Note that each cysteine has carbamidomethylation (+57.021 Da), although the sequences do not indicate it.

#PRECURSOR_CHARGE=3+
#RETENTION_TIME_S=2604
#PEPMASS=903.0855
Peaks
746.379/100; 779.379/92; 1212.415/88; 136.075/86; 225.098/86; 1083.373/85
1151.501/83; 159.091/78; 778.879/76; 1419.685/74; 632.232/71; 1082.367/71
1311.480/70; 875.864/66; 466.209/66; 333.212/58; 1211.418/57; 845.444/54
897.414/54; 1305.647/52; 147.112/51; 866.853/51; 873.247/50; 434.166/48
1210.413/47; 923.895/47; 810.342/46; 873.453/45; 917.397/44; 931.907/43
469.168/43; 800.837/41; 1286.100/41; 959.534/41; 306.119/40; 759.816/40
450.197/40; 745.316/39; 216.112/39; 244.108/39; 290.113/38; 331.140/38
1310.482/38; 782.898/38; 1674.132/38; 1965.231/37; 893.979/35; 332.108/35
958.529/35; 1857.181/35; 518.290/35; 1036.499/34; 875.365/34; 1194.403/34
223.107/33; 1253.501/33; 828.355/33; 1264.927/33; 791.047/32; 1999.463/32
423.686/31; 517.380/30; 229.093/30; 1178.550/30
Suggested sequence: HSEDYITAYAHNDTMLVNNGQSVK
Conf.: 0.99
Not ruled out: none
Modifications: none; Molecular formula: C115H175N33O41S; Calculated monoisotopic mass: 2706.2344 Da; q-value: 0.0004; From protein: Uncharacterized lipoprotein YgeR (ygeR, Q46798); Species: Escherichia coli
Fragment matches:
ion	m/z
imm. Y	136.075
y1	147.112
b2	225.098
internal-NN	229.093
internal-SED	332.108
y3	333.212
b7 2+	423.686
b8-H2O 2+	450.197
b4	469.168
y5	518.290
b5	632.232
b6	745.316
y7	746.379
y14 2+	778.879
y14 2+ isotope	779.379
b14-H2O 2+	800.837
b7-H2O	828.355
y8	845.444
b15-NH3 2+	866.853
b15 2+	875.365
b15 2+ isotope	875.864
p-NH3 3+	897.414
b8	917.397
b16 2+	931.907
y9	958.529
y9 isotope	959.534
b10	1151.501
y12	1305.647
y13	1419.685

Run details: Sample origin: Escherichia coli. Conditions of this sample: run type: fraction series; strain: K12; material: cells; treatment: photo-leucine labelling and in-cell UV crosslinking; dose: 0.75 mM photo-leucine; time: 22 h growth; medium: M9 minimal medium with 0.2% glucose; extract: membrane fraction, crosslinked peptides enriched by SCX and SEC; fraction: SCX20_SEC10. Digest: trypsin. Source instrument: Orbitrap Fusion Lumos.